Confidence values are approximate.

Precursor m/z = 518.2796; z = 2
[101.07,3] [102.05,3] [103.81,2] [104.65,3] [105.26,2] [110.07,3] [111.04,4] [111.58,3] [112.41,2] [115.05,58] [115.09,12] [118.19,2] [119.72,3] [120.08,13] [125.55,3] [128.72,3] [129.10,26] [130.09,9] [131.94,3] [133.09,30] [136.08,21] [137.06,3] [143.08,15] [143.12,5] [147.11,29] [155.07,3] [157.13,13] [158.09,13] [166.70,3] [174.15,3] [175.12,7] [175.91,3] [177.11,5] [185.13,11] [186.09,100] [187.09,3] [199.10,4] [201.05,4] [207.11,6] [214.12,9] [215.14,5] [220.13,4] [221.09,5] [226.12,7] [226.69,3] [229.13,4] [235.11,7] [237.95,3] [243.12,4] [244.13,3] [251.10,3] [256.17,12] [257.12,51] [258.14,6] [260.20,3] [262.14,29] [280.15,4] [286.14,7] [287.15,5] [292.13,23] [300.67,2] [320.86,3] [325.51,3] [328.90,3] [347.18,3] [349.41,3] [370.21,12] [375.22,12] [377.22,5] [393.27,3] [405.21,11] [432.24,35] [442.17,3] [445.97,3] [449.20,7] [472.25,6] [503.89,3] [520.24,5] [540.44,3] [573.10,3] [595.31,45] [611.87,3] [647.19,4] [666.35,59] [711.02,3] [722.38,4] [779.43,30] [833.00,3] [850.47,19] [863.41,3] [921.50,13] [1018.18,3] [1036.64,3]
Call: [Carbamyl]-AAALAYGLDK
Reliability: low, 50%
Next best: [Carbamyl]-AAAIAYGLDK (low, 50%)
Peak identities (first sequence): 115.05 [b1], 115.09 [internal AA-CO], 129.10 [y1-H2O], 130.09 [y1-NH3], 136.08 [imm Y], 143.08 [internal AA], 147.11 [y1], 157.13 [internal AL-CO], 158.09 [a2], 185.13 [internal AL], 186.09 [b2], 207.11 [internal AY-CO], 221.09 [internal YG], 229.13 [a3], 235.11 [internal AY], 244.13 [y2-H2O], 256.17 [internal AAL], 257.12 [b3], 262.14 [y2], 286.14 [internal GLD], 292.13 [internal AYG], 370.21 [b4], 375.22 [y3], 405.21 [internal LAYG], 432.24 [y4], 449.20 [internal YGLD], 595.31 [y5], 666.35 [y6], 779.43 [y7], 850.47 [y8], 921.50 [y9]

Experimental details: In terms of species, the sample is from Homo sapiens. Experimental condition: clinical group: histologically normal; time: adult; material: lung; extract: basic reversed-phase peptide fractionation; method: basic reversed-phase fractionation, LTQ Orbitrap Velos; fraction: 07. Which fragmentation method? HCD.